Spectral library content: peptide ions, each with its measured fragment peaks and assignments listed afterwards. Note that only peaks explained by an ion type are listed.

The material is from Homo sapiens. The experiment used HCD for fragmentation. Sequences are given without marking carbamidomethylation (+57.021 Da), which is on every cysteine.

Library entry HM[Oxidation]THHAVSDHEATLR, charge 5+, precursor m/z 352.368
110.072[100%] <immonium H>
175.119[22%] <y1>
288.203[14%] <y2>
330.637[13%] <b5++>
523.208[13%] <b4>
460.288[12%] <y4>
589.330[11%] <y5>
102.055[10%] <immonium E>
366.156[8%] <b6++>
389.250[8%] <y3>
363.698[8%] <y6++>
516.720[7%] <b9++>
459.210[5%] <b8++>
158.092[5%] <y1-NH3>
221.103[5%] <b2-CH4SO>
322.115[4%] <internal SDH-H2O>
464.728[4%] <y8++>
340.125[4%] <internal SDH>
571.320[3%] <y5-H2O>
285.102[3%] <b2>
271.176[3%] <y2-NH3>
253.093[3%] <internal DH>
495.213[3%] <a4>
505.197[3%] <b4-H2O>
455.722[2%] <y8-H2O++>
209.103[2%] <internal HA>
469.168[2%] <internal SDHE>
442.277[2%] <y4-H2O>
267.109[2%] <internal HE>
239.114[2%] <internal TH>
112.087[2%] <immonium R-NH3>
225.098[2%] <internal DH-CO>
421.212[2%] <y7++>
415.690[2%] <b7++>
354.693[2%] <y6-H2O++>
726.389[2%] <y6>
371.240[1%] <y3-H2O>
P(correct): 99%

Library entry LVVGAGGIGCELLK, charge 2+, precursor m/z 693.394
213.160[100%] <b2>
185.165[90%] <a2>
1074.561[79%] <y11>
946.502[58%] <y9>
719.375[48%] <y6>
1173.629[46%] <y12>
889.479[20%] <y8>
1017.539[19%] <y10>
157.097[16%] <internal VG>
228.134[13%] <internal VGA>
147.113[13%] <y1>
587.319[10%] <y12++>
832.460[10%] <y7>
129.102[8%] <y1-H2O>
312.227[7%] <b3>
260.196[7%] <y2>
662.354[6%] <y5>
369.250[6%] <b4>
171.149[5%] <internal VV-CO>
373.280[5%] <y3>
460.186[5%] <internal IGCE>
130.086[5%] <y1-NH3>
502.322[5%] <y4>
412.294[5%] <a5>
347.102[4%] <internal GCE>
199.144[4%] <internal VV>
327.201[4%] <internal VVGA>
578.312[4%] <y12-H2O++>
285.156[4%] <internal VGAG>
440.287[3%] <b5>
256.165[3%] <internal VVG>
243.109[3%] <internal GAGG>
129.066[3%] <internal GA>
101.071[3%] <internal GA-CO>
299.171[3%] <internal AGGI>
473.757[2%] <y9++>
218.059[2%] <internal GC>
P(correct): 99%